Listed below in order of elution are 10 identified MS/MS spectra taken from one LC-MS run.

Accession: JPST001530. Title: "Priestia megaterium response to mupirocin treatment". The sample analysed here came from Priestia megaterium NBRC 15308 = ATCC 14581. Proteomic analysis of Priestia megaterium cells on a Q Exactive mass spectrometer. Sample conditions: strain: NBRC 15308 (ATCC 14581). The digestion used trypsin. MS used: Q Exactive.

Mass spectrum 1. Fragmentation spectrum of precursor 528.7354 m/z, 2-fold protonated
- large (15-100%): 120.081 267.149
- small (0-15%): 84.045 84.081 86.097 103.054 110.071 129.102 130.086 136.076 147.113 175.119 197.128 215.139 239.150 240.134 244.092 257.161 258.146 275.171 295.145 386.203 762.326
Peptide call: FFNEDEQK
Posterior probability: 0.90
Peaks accounted for:
m/z 120.081: immonium F
m/z 267.149: a2
m/z 129.102: y1-H2O
m/z 84.081: immonium K-NH3
m/z 258.146: y2-NH3
m/z 147.113: y1
m/z 130.086: y1-NH3
m/z 762.326: y6
m/z 84.045: immonium E-H2O
m/z 386.203: y3-H2O
m/z 257.161: y2-H2O
m/z 275.171: y2
m/z 244.092: internal NE
m/z 295.145: b2

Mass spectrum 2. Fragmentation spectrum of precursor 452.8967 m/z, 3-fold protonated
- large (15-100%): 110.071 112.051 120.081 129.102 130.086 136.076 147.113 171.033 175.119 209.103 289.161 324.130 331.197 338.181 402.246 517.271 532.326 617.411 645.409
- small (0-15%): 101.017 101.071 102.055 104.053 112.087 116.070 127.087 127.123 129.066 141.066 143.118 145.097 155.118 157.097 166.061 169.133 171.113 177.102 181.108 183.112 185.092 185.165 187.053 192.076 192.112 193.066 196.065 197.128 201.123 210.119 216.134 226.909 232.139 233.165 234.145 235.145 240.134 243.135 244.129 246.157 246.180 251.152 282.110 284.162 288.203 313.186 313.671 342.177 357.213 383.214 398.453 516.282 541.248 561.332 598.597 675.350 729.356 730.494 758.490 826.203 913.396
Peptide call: LGGTCLHAGCIPSK
Posterior probability: 0.90
Peaks accounted for:
m/z 129.102: y1-H2O
m/z 147.113: y1
m/z 130.086: y1-NH3
m/z 331.197: y3
m/z 110.071: immonium H
m/z 338.181: y7^2
m/z 216.134: y2-H2O
m/z 143.118: a2
m/z 234.145: y2
m/z 913.396: b10
m/z 157.097: y3-H2O^2
m/z 171.113: b2
m/z 313.186: y3-H2O
m/z 675.350: y7

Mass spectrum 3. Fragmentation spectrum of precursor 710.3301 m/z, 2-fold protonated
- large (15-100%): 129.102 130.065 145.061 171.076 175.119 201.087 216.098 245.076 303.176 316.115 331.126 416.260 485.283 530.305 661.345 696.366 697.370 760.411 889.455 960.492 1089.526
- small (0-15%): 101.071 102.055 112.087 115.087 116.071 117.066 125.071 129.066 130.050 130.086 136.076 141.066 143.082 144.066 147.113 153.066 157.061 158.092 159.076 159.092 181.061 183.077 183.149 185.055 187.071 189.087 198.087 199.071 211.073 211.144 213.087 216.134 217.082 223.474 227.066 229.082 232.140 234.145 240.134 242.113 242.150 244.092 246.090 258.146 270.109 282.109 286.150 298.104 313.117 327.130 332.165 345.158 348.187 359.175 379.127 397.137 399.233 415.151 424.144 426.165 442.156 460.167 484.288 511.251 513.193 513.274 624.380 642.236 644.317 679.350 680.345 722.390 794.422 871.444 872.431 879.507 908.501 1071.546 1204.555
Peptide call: SGADEAEVMNLQR
Posterior probability: 0.99
Peaks accounted for:
m/z 661.345: y5
m/z 760.411: y6
m/z 889.455: y7
m/z 145.061: b2
m/z 960.492: y8
m/z 175.119: y1
m/z 530.305: y4
m/z 245.076: internal DE
m/z 216.098: b3
m/z 331.126: b4
m/z 316.115: internal ADE
m/z 303.176: y2
m/z 416.260: y3
m/z 201.087: internal EA
m/z 1089.526: y9
m/z 313.117: b4-H2O
m/z 117.066: a2
m/z 286.150: y2-NH3
m/z 217.082: internal DE-CO
m/z 442.156: b5-H2O
m/z 129.066: internal GA
m/z 198.087: b3-H2O
m/z 187.071: internal AD
m/z 244.092: internal GAD
m/z 513.274: y4-NH3
m/z 871.444: y7-H2O
m/z 112.087: immonium R-NH3
m/z 158.092: y1-NH3
m/z 298.104: internal ADE-H2O
m/z 644.317: y5-NH3
m/z 227.066: internal DE-H2O
m/z 513.193: b6-H2O
m/z 183.077: internal EA-H2O
m/z 102.055: immonium E
m/z 1204.555: y10
m/z 399.233: y3-NH3
m/z 101.071: immonium Q
m/z 359.175: internal MNL
m/z 159.076: internal AD-CO
m/z 642.236: b7-H2O
m/z 872.431: y7-NH3
m/z 242.150: internal LQ
m/z 345.158: internal VMN
m/z 460.167: b5
m/z 246.090: internal MN

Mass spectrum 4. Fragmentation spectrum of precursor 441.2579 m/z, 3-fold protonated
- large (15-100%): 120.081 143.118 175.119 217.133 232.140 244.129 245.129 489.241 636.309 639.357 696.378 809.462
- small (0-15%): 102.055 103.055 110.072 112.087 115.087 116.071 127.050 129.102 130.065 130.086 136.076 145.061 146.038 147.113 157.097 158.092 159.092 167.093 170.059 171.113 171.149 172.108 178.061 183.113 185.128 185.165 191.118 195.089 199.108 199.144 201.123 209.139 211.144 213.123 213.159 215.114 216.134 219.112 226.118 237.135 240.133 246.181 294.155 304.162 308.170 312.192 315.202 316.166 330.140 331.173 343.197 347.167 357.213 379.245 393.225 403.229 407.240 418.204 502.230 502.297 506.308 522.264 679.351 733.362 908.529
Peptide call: GISGVVIGHVVER
Posterior probability: 0.99
Peaks accounted for:
m/z 143.118: a2
m/z 696.378: y6
m/z 244.129: internal SGV
m/z 809.462: y7
m/z 175.119: y1
m/z 639.357: y5
m/z 171.113: b2
m/z 502.297: y4
m/z 110.072: immonium H
m/z 403.229: y3
m/z 908.529: y8
m/z 294.155: internal GHV
m/z 158.092: y1-NH3
m/z 343.197: internal SGVV
m/z 112.087: immonium R-NH3
m/z 308.170: internal IGH
m/z 407.240: internal VIGH
m/z 393.225: internal GHVV
m/z 240.133: b3-H2O
m/z 226.118: internal SGV-H2O
m/z 357.213: internal ISGV
m/z 304.162: y2
m/z 679.351: y6-NH3
m/z 102.055: immonium E

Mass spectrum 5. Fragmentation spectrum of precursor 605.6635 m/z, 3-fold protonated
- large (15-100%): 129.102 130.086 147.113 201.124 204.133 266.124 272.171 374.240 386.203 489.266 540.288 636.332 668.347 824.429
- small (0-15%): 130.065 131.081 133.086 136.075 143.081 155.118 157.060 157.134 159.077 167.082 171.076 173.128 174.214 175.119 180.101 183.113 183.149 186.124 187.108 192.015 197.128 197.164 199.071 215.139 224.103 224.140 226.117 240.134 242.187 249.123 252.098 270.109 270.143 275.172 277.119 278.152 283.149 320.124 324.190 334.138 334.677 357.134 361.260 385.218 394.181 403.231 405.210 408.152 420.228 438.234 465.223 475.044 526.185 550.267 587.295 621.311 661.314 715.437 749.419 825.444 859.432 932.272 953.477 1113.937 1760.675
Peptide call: KISLSSVFEGVGAHQAGK
Posterior probability: 0.99
Peaks accounted for:
m/z 129.102: y1-H2O
m/z 668.347: y7
m/z 147.113: y1
m/z 204.133: y2
m/z 386.203: y4-NH3
m/z 824.429: y9
m/z 266.124: internal GAH
m/z 130.086: y1-NH3
m/z 540.288: y5
m/z 187.108: y2-NH3
m/z 385.218: y4-H2O
m/z 186.124: y2-H2O
m/z 394.181: internal GAHQ
m/z 715.437: b7
m/z 403.231: y4
m/z 334.138: internal FEG
m/z 334.677: y7^2
m/z 953.477: y10
m/z 275.172: y3
m/z 242.187: b2

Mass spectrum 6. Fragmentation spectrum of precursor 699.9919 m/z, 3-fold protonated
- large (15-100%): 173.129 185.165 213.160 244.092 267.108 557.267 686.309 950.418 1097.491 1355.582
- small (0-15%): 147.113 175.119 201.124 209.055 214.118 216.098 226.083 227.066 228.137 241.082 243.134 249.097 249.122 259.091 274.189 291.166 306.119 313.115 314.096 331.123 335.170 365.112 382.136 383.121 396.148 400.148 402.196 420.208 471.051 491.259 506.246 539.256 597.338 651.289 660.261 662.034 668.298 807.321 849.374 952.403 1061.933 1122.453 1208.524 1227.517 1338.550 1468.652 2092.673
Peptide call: LVDQSSIEEFTYEHEGSK
Posterior probability: 0.99
Peaks accounted for:
m/z 185.165: a2
m/z 557.267: y5
m/z 244.092: internal DQ
m/z 1355.582: y11
m/z 950.418: y8
m/z 213.160: b2
m/z 1097.491: y9
m/z 686.309: y6
m/z 267.108: internal EH
m/z 173.129: internal SI-CO
m/z 291.166: y3
m/z 147.113: y1
m/z 420.208: y4
m/z 849.374: y7
m/z 201.124: internal SI
m/z 259.091: internal EE
m/z 313.115: internal DQS-H2O
m/z 402.196: y4-H2O
m/z 249.097: internal EH-H2O
m/z 241.082: internal EE-H2O
m/z 243.134: internal IE
m/z 216.098: internal QS
m/z 539.256: y5-H2O
m/z 1338.550: y11-NH3
m/z 1468.652: y12
m/z 249.122: internal FT
m/z 396.148: internal EHE
m/z 331.123: internal DQS
m/z 1208.524: y10-H2O
m/z 668.298: y6-H2O

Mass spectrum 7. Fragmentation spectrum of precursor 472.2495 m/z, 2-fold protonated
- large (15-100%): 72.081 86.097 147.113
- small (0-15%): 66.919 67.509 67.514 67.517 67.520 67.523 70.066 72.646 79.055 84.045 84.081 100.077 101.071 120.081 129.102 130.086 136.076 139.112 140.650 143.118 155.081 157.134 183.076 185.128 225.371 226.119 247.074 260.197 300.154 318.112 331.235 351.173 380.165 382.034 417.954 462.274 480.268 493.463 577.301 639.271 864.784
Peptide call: (-17.03)-QAALDMALK
Posterior probability: 0.99
Peaks accounted for:
m/z 86.097: immonium L/I
m/z 147.113: y1
m/z 157.134: internal AL-CO
m/z 84.081: immonium K-NH3
m/z 130.086: y1-NH3
m/z 129.102: y1-H2O
m/z 155.081: a2
m/z 260.197: y2
m/z 318.112: internal DMA
m/z 183.076: b2
m/z 331.235: y3
m/z 462.274: y4
m/z 185.128: internal AL
m/z 247.074: internal DM
m/z 300.154: internal ALD
m/z 84.045: a1
m/z 577.301: y5
m/z 226.119: a3
m/z 101.071: immonium Q

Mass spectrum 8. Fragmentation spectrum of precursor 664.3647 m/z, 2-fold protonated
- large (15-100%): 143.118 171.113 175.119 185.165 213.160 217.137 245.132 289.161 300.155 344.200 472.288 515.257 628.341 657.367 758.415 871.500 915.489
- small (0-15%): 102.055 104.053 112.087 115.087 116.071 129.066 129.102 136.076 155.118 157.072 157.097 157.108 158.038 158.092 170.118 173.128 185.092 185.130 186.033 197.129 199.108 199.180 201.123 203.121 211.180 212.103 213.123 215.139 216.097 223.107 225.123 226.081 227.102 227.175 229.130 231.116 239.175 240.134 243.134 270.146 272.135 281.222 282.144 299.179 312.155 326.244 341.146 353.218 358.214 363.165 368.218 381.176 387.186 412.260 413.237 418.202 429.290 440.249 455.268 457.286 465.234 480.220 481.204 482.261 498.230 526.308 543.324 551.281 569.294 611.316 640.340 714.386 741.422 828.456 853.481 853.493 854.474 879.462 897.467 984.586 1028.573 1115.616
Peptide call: GIEISSLLPENR
Posterior probability: 0.99
Peaks accounted for:
m/z 143.118: a2
m/z 171.113: b2
m/z 515.257: y4
m/z 289.161: y2
m/z 628.341: y5
m/z 300.155: b3
m/z 175.119: y1
m/z 915.489: y8
m/z 828.456: y7
m/z 215.139: internal IE-CO
m/z 498.230: y4-NH3
m/z 272.135: y2-NH3
m/z 741.422: y6
m/z 102.055: immonium E
m/z 227.175: internal LL
m/z 243.134: internal IE
m/z 225.123: internal IE-H2O
m/z 199.180: internal LL-CO
m/z 201.123: internal IS
m/z 227.102: internal PE
m/z 282.144: b3-H2O
m/z 158.092: y1-NH3
m/z 341.146: internal PEN
m/z 1028.573: y9
m/z 611.316: y5-NH3
m/z 413.237: b4
m/z 112.087: immonium R-NH3
m/z 199.108: internal PE-CO
m/z 173.128: internal IS-CO
m/z 157.108: y1-H2O
m/z 418.202: y3
m/z 482.261: b5-H2O
m/z 569.294: b6-H2O
Probably co-isolated: LVMLLTNAPSIR [z=2] - b2 213.160, b3 344.200, b4 457.286, y4 472.288, y5 543.324, y6 657.367, y7 758.415, y8 871.500, y9 984.586, y10 1115.616

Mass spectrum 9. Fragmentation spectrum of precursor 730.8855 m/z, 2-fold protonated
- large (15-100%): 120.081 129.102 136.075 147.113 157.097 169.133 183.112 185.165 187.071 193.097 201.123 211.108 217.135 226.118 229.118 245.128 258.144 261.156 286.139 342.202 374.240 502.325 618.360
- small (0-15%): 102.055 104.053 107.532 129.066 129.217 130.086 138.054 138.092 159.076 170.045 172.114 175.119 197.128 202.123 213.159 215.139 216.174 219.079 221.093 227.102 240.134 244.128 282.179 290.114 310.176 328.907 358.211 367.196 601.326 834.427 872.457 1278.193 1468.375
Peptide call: EVVGEITDPFLNK
Posterior probability: 0.99
Peaks accounted for:
m/z 201.123: a2
m/z 618.360: y5
m/z 129.102: y1-H2O
m/z 229.118: b2
m/z 261.156: y2
m/z 147.113: y1
m/z 286.139: internal VGE
m/z 211.108: b2-H2O
m/z 120.081: immonium F
m/z 374.240: y3
m/z 358.211: internal PFL
m/z 834.427: y7
m/z 130.086: y1-NH3
m/z 244.128: y2-NH3
m/z 310.176: b3-H2O
m/z 367.196: y6^2
m/z 102.055: a1

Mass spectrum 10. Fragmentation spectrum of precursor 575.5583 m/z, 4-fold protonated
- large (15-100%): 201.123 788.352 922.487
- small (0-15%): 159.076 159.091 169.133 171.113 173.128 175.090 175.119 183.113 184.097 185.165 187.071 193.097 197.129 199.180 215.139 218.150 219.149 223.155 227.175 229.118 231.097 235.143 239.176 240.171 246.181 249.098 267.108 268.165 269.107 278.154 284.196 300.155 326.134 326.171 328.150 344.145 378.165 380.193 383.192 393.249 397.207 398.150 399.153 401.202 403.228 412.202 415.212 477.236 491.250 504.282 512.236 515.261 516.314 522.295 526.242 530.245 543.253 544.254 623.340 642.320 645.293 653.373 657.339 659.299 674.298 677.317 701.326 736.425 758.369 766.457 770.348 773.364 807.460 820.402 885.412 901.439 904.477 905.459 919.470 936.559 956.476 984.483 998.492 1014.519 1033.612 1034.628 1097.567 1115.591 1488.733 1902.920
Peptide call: GLLISSIRDNDPVVYLEHMK
Posterior probability: 0.90
Peaks accounted for:
m/z 820.402: y6
m/z 919.470: y7
m/z 171.113: b2
m/z 415.212: y3
m/z 657.339: y5
m/z 544.254: y4
m/z 284.196: b3
m/z 1902.920: y16
m/z 278.154: y2
m/z 1115.591: y9
m/z 526.242: y4-H2O